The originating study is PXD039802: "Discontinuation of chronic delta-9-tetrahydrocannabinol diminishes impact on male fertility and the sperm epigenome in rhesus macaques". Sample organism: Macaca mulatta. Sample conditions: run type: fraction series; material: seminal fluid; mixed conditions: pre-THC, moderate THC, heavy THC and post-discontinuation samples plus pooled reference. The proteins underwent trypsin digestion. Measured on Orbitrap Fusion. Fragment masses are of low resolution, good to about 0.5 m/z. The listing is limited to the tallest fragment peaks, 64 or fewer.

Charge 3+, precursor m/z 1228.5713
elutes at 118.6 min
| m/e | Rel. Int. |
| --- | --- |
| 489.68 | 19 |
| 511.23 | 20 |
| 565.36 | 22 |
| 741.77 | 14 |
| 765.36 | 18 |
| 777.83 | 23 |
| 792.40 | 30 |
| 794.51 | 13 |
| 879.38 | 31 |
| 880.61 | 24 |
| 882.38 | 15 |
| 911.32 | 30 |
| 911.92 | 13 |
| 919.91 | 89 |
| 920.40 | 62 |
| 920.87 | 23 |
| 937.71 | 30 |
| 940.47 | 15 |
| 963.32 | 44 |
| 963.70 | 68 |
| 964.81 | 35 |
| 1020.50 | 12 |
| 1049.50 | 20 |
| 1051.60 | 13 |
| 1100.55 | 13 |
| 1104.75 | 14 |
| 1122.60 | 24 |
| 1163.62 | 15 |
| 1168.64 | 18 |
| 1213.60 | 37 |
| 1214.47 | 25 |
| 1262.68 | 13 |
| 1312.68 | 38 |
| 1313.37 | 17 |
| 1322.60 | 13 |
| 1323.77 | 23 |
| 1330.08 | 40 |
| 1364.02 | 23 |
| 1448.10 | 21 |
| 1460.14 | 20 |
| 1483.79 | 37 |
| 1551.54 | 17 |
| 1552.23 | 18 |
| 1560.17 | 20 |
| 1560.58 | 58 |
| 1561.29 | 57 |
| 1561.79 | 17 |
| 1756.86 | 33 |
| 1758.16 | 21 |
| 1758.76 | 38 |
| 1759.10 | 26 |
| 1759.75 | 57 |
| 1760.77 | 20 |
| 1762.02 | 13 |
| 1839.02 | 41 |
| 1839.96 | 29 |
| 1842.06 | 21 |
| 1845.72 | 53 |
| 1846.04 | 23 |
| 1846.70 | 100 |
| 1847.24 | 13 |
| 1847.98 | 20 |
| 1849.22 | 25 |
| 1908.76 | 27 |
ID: (tmtpro)-FWQDPALC(cam)C(cam)YLSPGDEQVNC(cam)FNINYLR
Match confidence: highly likely, 90%
Mods: a TMTpro tag on the N-terminus, carbamidomethylation on C8, carbamidomethylation on C9 and carbamidomethylation on C20; Molecular formula: C158[13C]7H240N40[15N]2O48S3; Calculated monoisotopic mass: 3682.6968 Da; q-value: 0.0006; Protein's organism: Macaca mulatta; Stretches of unproven order: F1-Q3, D4-A6, L7-C8, C9-L11, P13-E16, N19-F21, N22-I23, N24-R27
Marked peaks: {"565.36": "y4", "792.40": "y6", "919.91": "y15^2", "963.70": "y16^2", "1049.50": "b6", "1122.60": "b16^2", "1213.60": "y9", "1214.47": "y9 M+1", "1312.68": "y10", "1322.60": "b8", "1364.02": "b20-H2O^2", "1460.14": "y24^2", "1560.58": "b23^2", "1758.76": "b11", "1839.02": "y15", "1839.96": "y15 M+1", "1845.72": "b12"}